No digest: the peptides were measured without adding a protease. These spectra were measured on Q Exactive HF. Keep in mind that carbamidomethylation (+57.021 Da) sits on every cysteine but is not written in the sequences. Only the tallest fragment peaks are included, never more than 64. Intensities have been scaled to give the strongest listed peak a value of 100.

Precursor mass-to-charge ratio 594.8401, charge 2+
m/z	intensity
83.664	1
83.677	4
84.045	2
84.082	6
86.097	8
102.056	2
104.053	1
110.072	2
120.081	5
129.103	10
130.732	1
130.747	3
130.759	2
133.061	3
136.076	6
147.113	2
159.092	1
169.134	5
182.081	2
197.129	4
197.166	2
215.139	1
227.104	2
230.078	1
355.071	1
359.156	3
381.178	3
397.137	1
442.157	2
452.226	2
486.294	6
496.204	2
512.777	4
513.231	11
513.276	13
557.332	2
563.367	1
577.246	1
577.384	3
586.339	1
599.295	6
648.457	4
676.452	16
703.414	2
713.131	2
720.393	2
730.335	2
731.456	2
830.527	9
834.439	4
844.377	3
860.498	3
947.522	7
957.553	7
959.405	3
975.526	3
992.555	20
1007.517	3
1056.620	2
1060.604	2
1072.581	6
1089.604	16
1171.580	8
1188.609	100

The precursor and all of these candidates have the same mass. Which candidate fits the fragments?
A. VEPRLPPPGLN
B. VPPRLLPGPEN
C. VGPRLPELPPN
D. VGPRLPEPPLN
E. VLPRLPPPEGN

B. For the b and y ions, the match counts are 3 for A, 10 for B, 3 for C, 3 for D and 5 for E.

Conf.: very high
Ion assignments: 84.045 (immonium E-H2O); 86.097 (immonium L/I); 102.056 (immonium E); 133.061 (y1); 169.134 (a2); 197.129 (b2); 359.156 (y3); 381.178 (internal-PGPE); 496.204 (y5-NH3); 513.231 (y5); 563.367 (b5); 577.384 (internal-PPRLL); 648.457 (a6); 676.452 (b6); 830.527 (b8); 975.526 (y9-NH3); 992.555 (y9); 1056.620 (b10); 1072.581 (y10-NH3); 1089.604 (y10)